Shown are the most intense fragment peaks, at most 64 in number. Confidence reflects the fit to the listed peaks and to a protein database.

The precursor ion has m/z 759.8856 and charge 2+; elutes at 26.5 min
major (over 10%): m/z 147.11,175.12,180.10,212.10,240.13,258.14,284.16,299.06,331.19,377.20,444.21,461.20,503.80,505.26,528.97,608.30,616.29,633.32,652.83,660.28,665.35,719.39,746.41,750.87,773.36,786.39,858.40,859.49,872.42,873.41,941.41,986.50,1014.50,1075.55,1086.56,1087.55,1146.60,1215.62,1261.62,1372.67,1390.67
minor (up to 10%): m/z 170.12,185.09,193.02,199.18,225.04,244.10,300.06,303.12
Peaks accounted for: 750.87 [parent-H2O^2], 1261.62 [y11], 1075.55 [y9], 746.41 [y6], 773.36 [b7], 633.32 [y5], 1390.67 [y12], 377.20 [y3], 1146.60 [y10], 240.13 [b2-H2O], 859.49 [y7], 616.29 [y5-NH3], 1014.50 [b9], 258.14 [b2], 147.11 [y1], 660.28 [b6], 505.26 [y4], 444.21 [b4]
Putative IDs:
1) KEDASEIIQQTEK, very high
Modified residues: none
Formula: C63H107N17O26
Theoretical neutral mass: 1517.7573 Da
Explained intensity: 52%
Observed mass: 1517.757 Da
Order not shown by the fragments: S5-E6, T11-E12

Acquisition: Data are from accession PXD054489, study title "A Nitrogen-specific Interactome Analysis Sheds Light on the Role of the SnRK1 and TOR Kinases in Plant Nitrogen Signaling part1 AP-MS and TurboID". Taxon: Arabidopsis thaliana. Conditions of this sample: strain: PSB-D cell culture; material: cell suspension culture cells. Proteolysis: trypsin. Acquired on Q Exactive.